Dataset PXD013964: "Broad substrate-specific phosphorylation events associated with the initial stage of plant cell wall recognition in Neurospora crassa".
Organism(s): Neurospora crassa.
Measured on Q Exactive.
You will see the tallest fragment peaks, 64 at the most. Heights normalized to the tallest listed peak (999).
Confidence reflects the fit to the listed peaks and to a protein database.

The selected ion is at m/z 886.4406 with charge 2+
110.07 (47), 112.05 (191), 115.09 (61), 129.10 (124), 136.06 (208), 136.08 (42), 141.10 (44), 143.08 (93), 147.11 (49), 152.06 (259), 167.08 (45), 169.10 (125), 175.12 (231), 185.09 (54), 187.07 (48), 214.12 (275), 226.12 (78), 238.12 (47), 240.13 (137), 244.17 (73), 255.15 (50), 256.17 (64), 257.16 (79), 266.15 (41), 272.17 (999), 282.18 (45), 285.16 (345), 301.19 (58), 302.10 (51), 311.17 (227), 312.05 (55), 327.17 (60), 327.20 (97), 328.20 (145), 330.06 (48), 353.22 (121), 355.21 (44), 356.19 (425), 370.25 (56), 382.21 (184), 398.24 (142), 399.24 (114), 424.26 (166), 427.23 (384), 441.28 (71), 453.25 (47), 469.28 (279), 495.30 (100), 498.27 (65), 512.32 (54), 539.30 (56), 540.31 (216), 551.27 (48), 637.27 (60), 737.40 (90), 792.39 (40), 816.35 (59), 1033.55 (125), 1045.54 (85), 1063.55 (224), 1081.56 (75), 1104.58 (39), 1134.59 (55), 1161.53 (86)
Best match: AAAAAALAPQTPTPST[+79.9663]PR, probability 0.95
Chemical formula: C73H123N22O27P
Calculated monoisotopic mass: 1770.8666 Da
Precursor mass error: +0.0 ppm
Share of listed intensity explained: 58%
Bonds covered: 10 of 17
Residues whose order the peaks leave open: P9-T13, P14-T16
Ions assigned: 272.17: y2, 356.19: b5, 427.23: b6, 285.16: b4, 214.12: b3, 175.12: y1, 1063.55: y10-H3PO4, 540.31: b7, 328.20: a5, 169.10: int. AP, 353.22: int. ALAP, 399.24: a6, 327.20: int. AAAL, 143.08: b2, 1161.53: y10, 257.16: a4, 226.12: int. PQ, 256.17: int. AAL, 115.09: a2, 637.27: y5, 327.17: int. PQT, 539.30: y5-H3PO4, 1134.59: y11-H3PO4, 185.09: int. PS, 512.32: a7, 255.15: y2-NH3, 167.08: int. PS-H2O, 282.18: int. LAP, 141.10: int. AP-CO, 355.21: y3-H3PO4